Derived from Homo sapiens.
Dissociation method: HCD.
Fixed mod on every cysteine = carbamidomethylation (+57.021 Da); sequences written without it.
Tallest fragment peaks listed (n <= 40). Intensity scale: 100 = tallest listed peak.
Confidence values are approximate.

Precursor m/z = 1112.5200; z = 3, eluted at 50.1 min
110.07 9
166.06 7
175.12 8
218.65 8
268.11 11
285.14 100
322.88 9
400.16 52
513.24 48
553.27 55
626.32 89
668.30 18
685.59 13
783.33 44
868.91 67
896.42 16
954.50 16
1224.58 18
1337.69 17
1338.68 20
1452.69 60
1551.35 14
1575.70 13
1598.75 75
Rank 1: WEHAAN(+0.98)DVSFATIRFHDLLSQLDDQYSR
Reliability: 65%
Not ruled out: WEHAANDVSFATIRFHDLLSQLDDQYSR via the M+1 peak (25%)
A deamidated peptide is hard to tell from a heavier isotope of the unmodified one.
Protein match: Signal transducer and activator of transcription 1-alpha/beta (STAT1, P42224); Taxon: Homo sapiens
Fragment annotation under the best match: immonium H = 110.07 | y1+ = 175.12 | internal-FHD = 400.16 | internal-FHDL = 513.24 | y4+ = 553.27 | y5+ = 668.30 | y6+ = 783.33 | y14++ = 868.91 | y7+ = 896.42 | y10+ = 1224.58 | y11+ = 1337.69 | y12+ = 1452.69